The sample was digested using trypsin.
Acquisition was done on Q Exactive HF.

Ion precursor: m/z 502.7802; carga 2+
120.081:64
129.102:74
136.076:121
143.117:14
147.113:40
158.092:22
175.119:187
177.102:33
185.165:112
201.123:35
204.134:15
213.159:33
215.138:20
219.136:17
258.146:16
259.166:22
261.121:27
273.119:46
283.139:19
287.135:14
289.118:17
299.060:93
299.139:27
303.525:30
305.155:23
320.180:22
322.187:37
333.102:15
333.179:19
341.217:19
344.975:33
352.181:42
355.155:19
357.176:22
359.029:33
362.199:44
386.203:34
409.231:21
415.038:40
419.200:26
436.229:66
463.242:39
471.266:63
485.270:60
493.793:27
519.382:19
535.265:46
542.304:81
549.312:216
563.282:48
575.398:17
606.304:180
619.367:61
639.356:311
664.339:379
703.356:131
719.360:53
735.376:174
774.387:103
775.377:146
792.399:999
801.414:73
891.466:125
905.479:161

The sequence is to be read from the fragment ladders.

The neutral mass is 1003.546 Da for the 2+ precursor at m/z 502.7802.

y series, read from the C-terminus, starting from water plus a proton (19.018):
y1 175.119: +156.101 = R
y2 322.187: +147.068 = F
y3 436.229: +114.042 = N
y4 549.312: +113.083 = L/I
y5 664.339: +115.027 = D
y6 792.399: +128.060 = Q
y7 905.479: +113.080 = L/I
From the last y ion to the intact peptide (MH+): 99.07 = V

Start at 1.007 (a proton) and follow the b series from the N-terminus:
b2 213.159: +212.152 = possibly L/I + V (order not shown)
b3 341.217: +128.058 = Q

Matched peptide: VLQDINFR. Calculated mass: 1003.545 Da. The ladders do not distinguish L from I.

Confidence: confident
Assigned peaks: 120.08 is imm(F); 158.09 is y1-NH3+; 175.12 is y1+; 185.17 is a2+; 213.16 is b2+; 322.19 is y2+; 341.22 is b3+; 357.18 is internal LQD; 419.20 is y3-NH3+; 436.23 is y3+; 549.31 is y4+; 664.34 is y5+; 774.39 is y6-H2O+; 775.38 is y6-NH3+; 792.40 is y6+; 905.48 is y7+